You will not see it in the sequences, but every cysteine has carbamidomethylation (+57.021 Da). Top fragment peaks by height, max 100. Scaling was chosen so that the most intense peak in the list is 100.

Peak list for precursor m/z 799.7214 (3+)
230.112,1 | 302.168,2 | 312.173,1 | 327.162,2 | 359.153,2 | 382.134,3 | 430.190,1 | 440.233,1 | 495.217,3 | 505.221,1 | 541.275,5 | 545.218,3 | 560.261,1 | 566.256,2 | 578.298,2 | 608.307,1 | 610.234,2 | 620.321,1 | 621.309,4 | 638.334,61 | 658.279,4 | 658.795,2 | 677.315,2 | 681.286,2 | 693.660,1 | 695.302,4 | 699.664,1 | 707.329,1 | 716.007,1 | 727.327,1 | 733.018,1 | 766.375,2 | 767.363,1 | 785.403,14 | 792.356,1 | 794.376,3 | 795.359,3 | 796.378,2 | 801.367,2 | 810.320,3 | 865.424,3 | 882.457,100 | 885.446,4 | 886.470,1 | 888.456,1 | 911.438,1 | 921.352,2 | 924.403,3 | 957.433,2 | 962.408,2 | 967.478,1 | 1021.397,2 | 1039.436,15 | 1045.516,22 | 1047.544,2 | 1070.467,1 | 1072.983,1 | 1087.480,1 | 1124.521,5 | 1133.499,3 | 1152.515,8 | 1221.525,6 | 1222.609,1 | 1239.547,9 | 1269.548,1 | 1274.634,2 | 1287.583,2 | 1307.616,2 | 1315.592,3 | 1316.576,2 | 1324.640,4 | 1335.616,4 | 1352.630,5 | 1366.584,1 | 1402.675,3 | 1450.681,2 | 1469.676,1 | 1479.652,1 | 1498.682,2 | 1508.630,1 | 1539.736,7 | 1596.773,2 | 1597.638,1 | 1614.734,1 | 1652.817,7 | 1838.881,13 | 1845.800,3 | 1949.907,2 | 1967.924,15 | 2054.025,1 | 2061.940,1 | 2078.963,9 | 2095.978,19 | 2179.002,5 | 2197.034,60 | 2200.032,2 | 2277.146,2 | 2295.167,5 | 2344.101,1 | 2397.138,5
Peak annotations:
312.173: y2 +HR
440.233: y3 +Q
638.334: y5 +PT
785.403: y6 +F
882.457: y7 +P
1045.516: y8 +Y
1402.675: y11 +EDI
1539.736: y12 +H
1652.817: y13 +L
1838.881: y15 +AD
1967.924: y16 +E
2095.978: y17 +Q
2197.034: y18 +T
733.018: y18 3+
302.168: b3 +SIT
1124.521: b10
1239.547: b11 +D
1352.630: b12 +I
620.321: y5-H2O
621.309: y5-NH3
865.424: y7-NH3
911.438: y15-NH3 2+
1949.907: y16-H2O
2078.963: y17-NH3
2179.002: y18-H2O
727.327: b7-H2O
1221.525: b11-H2O
1335.616: b12-NH3
1498.682: b13-NH3
1324.640: a12
2397.138: p
230.112: internal TQ
359.153: internal TQE
382.134: internal HED
430.190: internal TQEA
495.217: internal DLHE
Possible sequences:
- SITQEADLHEDIYPFPTQHR (confident)
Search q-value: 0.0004
Species: Mus musculus
Neutral mass: 2396.142 Da
Order not shown by the fragments: S1-I2, A6-D7, P16-T17, H19-R20

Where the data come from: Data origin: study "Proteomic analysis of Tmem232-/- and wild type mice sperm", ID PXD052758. This sample is of Mus musculus origin. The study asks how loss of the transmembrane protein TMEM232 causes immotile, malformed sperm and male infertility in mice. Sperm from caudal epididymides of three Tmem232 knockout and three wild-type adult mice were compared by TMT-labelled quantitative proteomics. Proteolysis was carried out with trypsin. Note that the instrument was timsTOF Pro. Note that fragments of known charge are reported as if singly charged.